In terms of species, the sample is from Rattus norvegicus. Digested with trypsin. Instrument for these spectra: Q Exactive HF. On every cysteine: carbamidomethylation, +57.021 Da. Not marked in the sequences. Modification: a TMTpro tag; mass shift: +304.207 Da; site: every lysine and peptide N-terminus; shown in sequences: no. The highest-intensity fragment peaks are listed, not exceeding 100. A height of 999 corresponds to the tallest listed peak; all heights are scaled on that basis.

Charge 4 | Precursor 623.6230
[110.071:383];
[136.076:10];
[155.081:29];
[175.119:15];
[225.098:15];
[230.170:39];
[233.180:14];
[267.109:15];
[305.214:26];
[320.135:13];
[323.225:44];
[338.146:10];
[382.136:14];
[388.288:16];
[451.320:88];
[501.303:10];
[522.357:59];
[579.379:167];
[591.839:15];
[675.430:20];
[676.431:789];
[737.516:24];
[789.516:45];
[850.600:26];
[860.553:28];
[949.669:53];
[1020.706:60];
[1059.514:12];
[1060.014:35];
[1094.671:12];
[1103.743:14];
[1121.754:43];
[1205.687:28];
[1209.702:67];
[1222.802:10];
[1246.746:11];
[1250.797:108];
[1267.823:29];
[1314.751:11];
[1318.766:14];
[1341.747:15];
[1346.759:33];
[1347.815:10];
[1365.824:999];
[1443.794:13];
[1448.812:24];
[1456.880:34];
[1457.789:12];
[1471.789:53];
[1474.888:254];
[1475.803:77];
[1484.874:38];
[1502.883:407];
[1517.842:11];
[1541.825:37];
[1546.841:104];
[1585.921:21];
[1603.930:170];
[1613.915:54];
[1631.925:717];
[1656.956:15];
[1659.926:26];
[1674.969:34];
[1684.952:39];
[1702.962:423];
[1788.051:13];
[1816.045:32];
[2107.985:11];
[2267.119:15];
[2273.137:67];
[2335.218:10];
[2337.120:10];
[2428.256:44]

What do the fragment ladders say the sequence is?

Charge 4+ and m/z 623.6230 put the neutral mass of the precursor at 2490.463 Da.

y series, C-terminal residue first, counted from water plus a proton (19.018):
y1 451.320: +432.302 = K(+304.21)
y2 522.357: +71.037 = A
y3 579.379: +57.022 = G
y4 676.431: +97.052 = P
y5 789.516: +113.085 = L/I
y6 860.553: +71.037 = A
From the last y ion up to MH+: 1630.92 = a gap, not read here

b ladder (N-terminus first), start = proton (1.007):
b1 737.516: +736.509 = K(+304.21) with the terminal +304.21
b2 850.600: +113.084 = L/I
b3 949.669: +99.069 = V
b4 1020.706: +71.037 = A
b5 1121.754: +101.048 = T
b6 1250.797: +129.043 = E
b7 1365.824: +115.027 = D
b8 1502.883: +137.059 = H
b9 1631.925: +129.042 = E
b10 1702.962: +71.037 = A
b11 1816.045: +113.083 = L/I

Record: peptide KIVATEDHEALPGAK, matched; mass 2490.463 Da, calculated. The steps do not tell L from I, so the letters chosen there are not shown by the ladders.

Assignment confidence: confident
Annotation: H immonium = 110.07, int PG = 155.08, int HE = 267.11, cleaved tag = 305.21, int HEA-H2O = 320.14, int HEA = 338.15, int EDH = 382.14, y1 = 451.32, y2 = 522.36, y3 = 579.38, y4 = 676.43, b1 = 737.52, y5 = 789.52, b2 = 850.60, y6 = 860.55, b3 = 949.67, b4 = 1020.71, b5-H2O = 1103.74, b5 = 1121.75, a6 = 1222.80, b6 = 1250.80, b7-H2O = 1347.82, b7 = 1365.82, a8 = 1474.89, b8-H2O = 1484.87, b8 = 1502.88, a9 = 1603.93, b9-H2O = 1613.92, b9 = 1631.93, a10 = 1674.97, b10-H2O = 1684.95, b10 = 1702.96, a11 = 1788.05, b11 = 1816.05